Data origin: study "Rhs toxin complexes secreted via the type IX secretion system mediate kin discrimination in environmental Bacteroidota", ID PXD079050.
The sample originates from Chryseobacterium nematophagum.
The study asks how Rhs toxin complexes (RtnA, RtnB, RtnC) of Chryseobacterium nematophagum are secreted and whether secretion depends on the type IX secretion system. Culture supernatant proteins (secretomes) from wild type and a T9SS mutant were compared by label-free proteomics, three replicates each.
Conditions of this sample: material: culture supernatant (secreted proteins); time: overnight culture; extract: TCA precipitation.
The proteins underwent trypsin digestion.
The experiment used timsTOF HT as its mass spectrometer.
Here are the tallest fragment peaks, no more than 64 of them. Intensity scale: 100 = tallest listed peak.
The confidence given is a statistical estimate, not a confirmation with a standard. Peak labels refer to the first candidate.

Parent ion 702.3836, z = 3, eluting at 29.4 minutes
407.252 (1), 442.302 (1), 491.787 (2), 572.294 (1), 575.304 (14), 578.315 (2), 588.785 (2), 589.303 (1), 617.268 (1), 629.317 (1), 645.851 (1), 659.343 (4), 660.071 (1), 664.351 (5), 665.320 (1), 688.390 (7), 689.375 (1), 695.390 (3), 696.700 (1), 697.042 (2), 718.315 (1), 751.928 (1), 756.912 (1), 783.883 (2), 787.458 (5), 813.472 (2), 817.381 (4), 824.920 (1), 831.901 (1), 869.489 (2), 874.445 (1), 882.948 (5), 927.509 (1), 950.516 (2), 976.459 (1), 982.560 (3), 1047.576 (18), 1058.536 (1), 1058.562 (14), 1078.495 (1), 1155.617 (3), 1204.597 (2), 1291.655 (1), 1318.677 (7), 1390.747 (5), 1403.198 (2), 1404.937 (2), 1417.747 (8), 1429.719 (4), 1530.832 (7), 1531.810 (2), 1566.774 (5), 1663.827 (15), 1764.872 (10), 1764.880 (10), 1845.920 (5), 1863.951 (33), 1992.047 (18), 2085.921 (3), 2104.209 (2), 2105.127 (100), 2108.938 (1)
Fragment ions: [(575.304, "y5"), (688.390, "y6"), (787.458, "y7"), (950.516, "y8"), (1047.576, "y9"), (1429.719, "y13"), (1566.774, "y14"), (783.883, "y14²⁺"), (1663.827, "y15"), (1764.872, "y16"), (882.948, "y16²⁺"), (1863.951, "y17"), (1992.047, "y18"), (442.302, "b4"), (813.472, "b7"), (927.509, "b9"), (1058.562, "b10"), (1155.617, "b11"), (578.315, "b11²⁺"), (1318.677, "b12"), (1417.747, "b13"), (1530.832, "b14"), (874.445, "y16-NH3²⁺"), (1845.920, "y17-H2O"), (756.912, "b14-H2O²⁺"), (696.700, "prec-NH3³⁺"), (2105.127, "prec"), (617.268, "internal PHHGGM")]
Top candidate: IKVTPHHGGMPYVLPTETK
Probability correct: 99%
PTMs: none; Error: +7.1 ppm; Backbone bonds with an ion: 13 of 18; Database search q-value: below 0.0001; Source protein: Dipeptidase (D1632_11860, A0A3M7L6U5); Taxon: Chryseobacterium nematophagum